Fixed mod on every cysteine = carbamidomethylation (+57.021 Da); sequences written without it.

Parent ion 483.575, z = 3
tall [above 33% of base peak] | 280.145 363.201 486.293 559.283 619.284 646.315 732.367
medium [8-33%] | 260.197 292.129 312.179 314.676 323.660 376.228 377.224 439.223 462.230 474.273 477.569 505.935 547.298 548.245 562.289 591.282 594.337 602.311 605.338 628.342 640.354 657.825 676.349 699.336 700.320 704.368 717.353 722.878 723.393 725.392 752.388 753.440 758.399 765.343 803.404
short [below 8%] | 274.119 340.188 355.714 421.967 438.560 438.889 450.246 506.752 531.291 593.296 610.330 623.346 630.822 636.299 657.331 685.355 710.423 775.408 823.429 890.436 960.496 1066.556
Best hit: RFEDALASPSEAR
Estimated probability: 99%
Could also be: n/a
PTMs: none
Calculated monoisotopic mass: 1447.7056 Da
Matched intensity: 42%
Bonds covered: 6 of 12
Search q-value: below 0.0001
From protein: arsenite-transporting ATPase (MXAN_4041, Q1D553)
Position in protein: 539-551
Organism: Myxococcus xanthus
Residues the ladder does not order: R1-D4, S10-R13
Fragment assignments:
619.284  b(5)
559.283  y(5)
732.367  b(6)
280.145  y(5)++
646.315  y(6)
717.353  y(7)
548.245  b(4)
803.404  b(7)
462.230  y(4)
699.336  y(7)-H2O
704.368  a(6)
477.569  prec-H2O+++
700.320  y(7)-NH3
323.660  y(6)++
890.436  b(8)
775.408  a(7)

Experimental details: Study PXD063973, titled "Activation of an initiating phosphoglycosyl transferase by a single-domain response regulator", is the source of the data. Species sampled: Myxococcus xanthus DK 1622. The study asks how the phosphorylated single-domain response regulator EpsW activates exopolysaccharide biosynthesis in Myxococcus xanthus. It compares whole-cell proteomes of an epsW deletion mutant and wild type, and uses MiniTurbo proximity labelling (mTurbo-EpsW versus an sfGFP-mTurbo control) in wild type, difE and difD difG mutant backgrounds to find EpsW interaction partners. Sample details: strain: DK1622 background; material: cells. Digestion enzyme: trypsin. Measured on Orbitrap Exploris 480 (HCD).